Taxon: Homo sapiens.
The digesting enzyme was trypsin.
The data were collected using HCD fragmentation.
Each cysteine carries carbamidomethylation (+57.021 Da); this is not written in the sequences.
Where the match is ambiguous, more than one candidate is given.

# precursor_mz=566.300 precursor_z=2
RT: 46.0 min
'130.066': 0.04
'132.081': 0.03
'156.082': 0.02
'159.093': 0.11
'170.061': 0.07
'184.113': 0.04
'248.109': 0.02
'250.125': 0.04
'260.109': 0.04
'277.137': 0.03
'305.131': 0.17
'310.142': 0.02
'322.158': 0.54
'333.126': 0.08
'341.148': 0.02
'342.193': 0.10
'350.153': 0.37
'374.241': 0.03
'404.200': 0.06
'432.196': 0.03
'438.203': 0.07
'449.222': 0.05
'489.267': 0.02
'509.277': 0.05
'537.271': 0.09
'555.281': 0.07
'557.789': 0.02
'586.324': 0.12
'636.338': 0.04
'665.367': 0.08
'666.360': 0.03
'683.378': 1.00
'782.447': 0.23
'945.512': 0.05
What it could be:
* WYVPPDQVK, 0.99
Chemical formula: C55H78N12O14 | Calculated mass: 1130.5760 Da | Bonds covered: 6 of 8 | Neutral mass: 1130.585 Da
Interpreted peaks: 159.093 (imm. W), 310.142 (internal PPD), 322.158 (a2), 341.148 (internal PDQ), 342.193 (y6++), 350.153 (b2), 374.241 (y3), 438.203 (internal PPDQ), 449.222 (b3), 489.267 (y4), 537.271 (internal PPDQV), 557.789 (precursor-NH3++), 586.324 (y5), 665.367 (y6-H2O), 683.378 (y6), 782.447 (y7), 945.512 (y8)